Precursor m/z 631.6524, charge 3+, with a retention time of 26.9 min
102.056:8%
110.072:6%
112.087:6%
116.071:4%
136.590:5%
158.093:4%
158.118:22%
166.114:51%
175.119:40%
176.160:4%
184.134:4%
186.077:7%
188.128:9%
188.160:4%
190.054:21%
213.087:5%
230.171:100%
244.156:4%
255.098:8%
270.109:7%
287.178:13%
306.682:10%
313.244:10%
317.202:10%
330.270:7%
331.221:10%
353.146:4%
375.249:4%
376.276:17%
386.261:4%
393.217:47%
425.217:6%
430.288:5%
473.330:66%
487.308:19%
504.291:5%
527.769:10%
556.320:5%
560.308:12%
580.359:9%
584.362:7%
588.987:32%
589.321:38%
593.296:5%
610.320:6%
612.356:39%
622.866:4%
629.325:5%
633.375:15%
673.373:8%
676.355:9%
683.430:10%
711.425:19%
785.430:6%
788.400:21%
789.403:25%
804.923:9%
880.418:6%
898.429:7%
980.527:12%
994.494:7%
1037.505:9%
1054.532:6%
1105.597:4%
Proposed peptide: (ac)-M(ox)EK(tmt)VPGDM(ox)EIERR
Reliability: 98%
Mods: acetylation on the N-terminus, oxidation on M1, a TMT 6/10/11-plex tag on K3 and oxidation on M8
Formula: C75[13C]4H134N21[15N]O27S2
Monoisotopic mass: 1891.9335 Da
Bonds covered: 6 of 12
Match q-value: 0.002
Source protein: Cytoglobin (Cygb, Q9CX80)
Position in protein: 1-13
Taxon: Mus musculus
Fragment assignments: 175.12 y1; 331.22 y2; 166.11 y2²⁺; 287.18 y4²⁺; 425.22 y6²⁺; 190.05 b1; 676.36 b3; 158.09 y1-NH3; 556.32 y4-NH3; 785.43 y6-CH4SO; 393.22 y6-CH4SO²⁺; 1054.53 y9-CH4SO; 255.10 b2-CH4SO; 612.36 b3-CH4SO; 711.43 b4-CH4SO; 980.53 b7-CH4SO; 610.32 prec-CH4SO³⁺; 102.06 immonium E; 112.09 immonium R-NH3; 230.17 intact tag

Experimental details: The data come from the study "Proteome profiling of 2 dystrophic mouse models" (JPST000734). The sample was prepared from Mus musculus. Recorded for this sample: strain: C57BL/6 background; material: tibialis anterior muscle; health: mixed: healthy and Duchenne muscular dystrophy models; time: 16 weeks of age; multiplexed genotypes: wild type, mdx, mdx52 (3 mice each); fraction: IEF fraction 40. Protein cleavage by trypsin. Instrument = Q Exactive; fragmentation = HCD.